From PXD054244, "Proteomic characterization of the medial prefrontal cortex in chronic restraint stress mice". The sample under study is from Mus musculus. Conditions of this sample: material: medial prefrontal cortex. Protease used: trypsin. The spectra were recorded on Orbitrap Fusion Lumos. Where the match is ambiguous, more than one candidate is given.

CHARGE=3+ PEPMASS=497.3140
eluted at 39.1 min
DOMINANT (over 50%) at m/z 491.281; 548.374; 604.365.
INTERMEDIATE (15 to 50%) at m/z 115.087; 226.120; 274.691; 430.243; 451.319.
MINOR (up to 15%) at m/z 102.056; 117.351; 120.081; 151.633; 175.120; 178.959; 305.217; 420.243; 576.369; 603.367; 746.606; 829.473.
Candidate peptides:
* (+304.21)-DALPQLPK(+304.21) 99%
Modifications: a TMTpro tag on the N-terminus and a TMTpro tag on K8 | Chemical formula: C56[13C]14H118N12[15N]4O18 | Calculated monoisotopic mass: 1488.9161 Da | Error: +2.7 ppm | Matched intensity: 73% | Protein's organism: Mus musculus
Labelled peaks: int(PQ) 226.120, y2(2+) 274.691, intact tag 305.217, b1 420.243, y1 451.319, b2 491.281, y2 548.374, a3 576.369, b3 604.365, b5 829.473